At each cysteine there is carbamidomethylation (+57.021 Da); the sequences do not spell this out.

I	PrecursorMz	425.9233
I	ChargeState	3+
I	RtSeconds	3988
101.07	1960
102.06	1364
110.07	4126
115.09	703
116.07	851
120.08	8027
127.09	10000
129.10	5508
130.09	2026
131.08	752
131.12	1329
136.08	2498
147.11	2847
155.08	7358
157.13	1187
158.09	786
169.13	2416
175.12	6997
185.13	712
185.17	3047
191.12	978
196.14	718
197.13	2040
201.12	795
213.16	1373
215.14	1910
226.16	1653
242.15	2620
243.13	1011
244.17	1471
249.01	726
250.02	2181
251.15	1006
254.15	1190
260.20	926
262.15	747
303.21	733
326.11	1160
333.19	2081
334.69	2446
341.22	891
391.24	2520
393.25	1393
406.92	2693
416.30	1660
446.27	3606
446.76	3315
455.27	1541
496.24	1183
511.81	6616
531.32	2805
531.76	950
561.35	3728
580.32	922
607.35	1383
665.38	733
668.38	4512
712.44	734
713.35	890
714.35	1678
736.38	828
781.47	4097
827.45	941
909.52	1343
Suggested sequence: GPVLQLHDLKR
Confidence: 0.99
Mods: none
Mass error: +1.7 ppm
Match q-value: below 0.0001
Taxon: Homo sapiens
Observed mass: 1274.748 Da
Assigned peaks: a(2) (127.09), b(2) (155.08), y(1) (175.12), y(8)++ (511.81), y(5) (668.38), Imm-H (110.07), y(6) (781.47), y(9)++ (561.35), y(7)-H2O++ (446.27), y(7)-NH3++ (446.76), VL-CO internal (185.17), y(4) (531.32), y(10)+++ (406.92), LQ internal (242.15), y(6)++ (391.24), y(5)++ (334.69), PV-CO internal (169.13), PV internal (197.13), Imm-Q (101.07), y(3) (416.30), a(3) (226.16), y(7)++ (455.27), VL internal (213.16), y(7) (909.52), b(3) (254.15), LH internal (251.15), VLQ internal (341.22), y(1)-NH3 (158.09), y(2) (303.21)

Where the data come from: Organisms in this study: Homo sapiens and Mus musculus. Recorded for this sample: material: iPSC-derived cardiomyocytes; time: day 39 of differentiation; extract: mitochondria-enriched protein extract. The protein sample was treated with trypsin for digestion. The instrument in this experiment was Q Exactive.